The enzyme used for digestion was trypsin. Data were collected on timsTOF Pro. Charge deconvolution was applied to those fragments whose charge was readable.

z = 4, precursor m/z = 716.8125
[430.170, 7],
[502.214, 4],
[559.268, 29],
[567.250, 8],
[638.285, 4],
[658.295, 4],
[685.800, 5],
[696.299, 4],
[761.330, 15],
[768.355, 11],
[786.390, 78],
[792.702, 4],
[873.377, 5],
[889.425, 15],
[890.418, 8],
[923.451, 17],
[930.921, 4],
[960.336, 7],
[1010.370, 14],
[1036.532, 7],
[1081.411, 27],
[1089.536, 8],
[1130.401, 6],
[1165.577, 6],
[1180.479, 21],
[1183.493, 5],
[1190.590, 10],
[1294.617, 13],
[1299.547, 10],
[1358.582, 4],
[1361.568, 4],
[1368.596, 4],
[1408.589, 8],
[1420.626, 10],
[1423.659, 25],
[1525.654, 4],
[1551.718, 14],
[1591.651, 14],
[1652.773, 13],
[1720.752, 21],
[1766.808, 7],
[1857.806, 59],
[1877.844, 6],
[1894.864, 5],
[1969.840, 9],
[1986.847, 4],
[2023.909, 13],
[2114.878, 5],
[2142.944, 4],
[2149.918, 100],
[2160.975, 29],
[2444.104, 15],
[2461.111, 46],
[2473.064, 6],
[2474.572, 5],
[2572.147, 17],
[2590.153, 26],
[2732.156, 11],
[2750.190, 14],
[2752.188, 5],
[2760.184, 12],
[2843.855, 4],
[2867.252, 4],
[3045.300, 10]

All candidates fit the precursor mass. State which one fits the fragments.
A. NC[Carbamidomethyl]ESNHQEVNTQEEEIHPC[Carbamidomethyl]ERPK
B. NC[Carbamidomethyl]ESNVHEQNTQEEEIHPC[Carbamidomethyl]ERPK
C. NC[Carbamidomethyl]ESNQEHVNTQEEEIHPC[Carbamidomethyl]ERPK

B - NC[Carbamidomethyl]ESNVHEQNTQEEEIHPC[Carbamidomethyl]ERPK.

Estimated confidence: 99%
Fragment annotation: 786.390 -> y6, 923.451 -> y7, 1036.532 -> y8, 1165.577 -> y9, 1294.617 -> y10, 1423.659 -> y11, 1551.718 -> y12, 1652.773 -> y13, 1766.808 -> y14, 1877.844 -> y15-NH3, 1894.864 -> y15, 2023.909 -> y16, 2142.944 -> y17-H2O, 2160.975 -> y17, 2444.104 -> y20-NH3, 2461.111 -> y20, 2572.147 -> y21-H2O, 2590.153 -> y21, 2732.156 -> y22-H2O, 2750.190 -> y22